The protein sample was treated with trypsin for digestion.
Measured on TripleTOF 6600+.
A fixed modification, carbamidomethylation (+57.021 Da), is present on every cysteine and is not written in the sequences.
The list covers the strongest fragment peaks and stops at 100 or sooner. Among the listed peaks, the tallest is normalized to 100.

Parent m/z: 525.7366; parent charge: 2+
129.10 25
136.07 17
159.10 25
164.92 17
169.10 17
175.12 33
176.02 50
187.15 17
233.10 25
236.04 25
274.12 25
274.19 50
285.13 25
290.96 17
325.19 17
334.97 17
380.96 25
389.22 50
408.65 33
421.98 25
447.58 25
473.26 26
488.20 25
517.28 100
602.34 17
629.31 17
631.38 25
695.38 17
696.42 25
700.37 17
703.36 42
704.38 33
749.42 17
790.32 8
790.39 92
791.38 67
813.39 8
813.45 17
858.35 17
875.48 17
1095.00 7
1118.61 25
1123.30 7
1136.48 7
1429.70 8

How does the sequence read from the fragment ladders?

The precursor m/z of 525.7366 at charge 2+ translates to a neutral mass of 1049.459 Da.

The y series is read from the C-terminus and starts from water plus a proton (19.018):
y1 175.12: +156.10 = R
y2 274.19: +99.07 = V
y3 389.22: +115.03 = D
y4 517.28: +128.06 = Q
y5 703.36: +186.08 = W
y6 790.39: +87.03 = S
The last y ion falls 260.08 short of MH+, which corresponds to a mass that would fit E + M

These singly charged ions give only part of the sequence: <gap 260.08>SWQDVR.

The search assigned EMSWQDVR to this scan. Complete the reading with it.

- EM: calculated 260.083, observed 260.08
Total: 1049.460 Da calculated, 1049.459 Da from the precursor.

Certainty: 99%
Fragment matches: 175.12 = y1, 274.19 = y2, 389.22 = y3, 517.28 = y4, 703.36 = y5, 790.39 = y6, 858.35 = b7-H2O, 233.10 = a2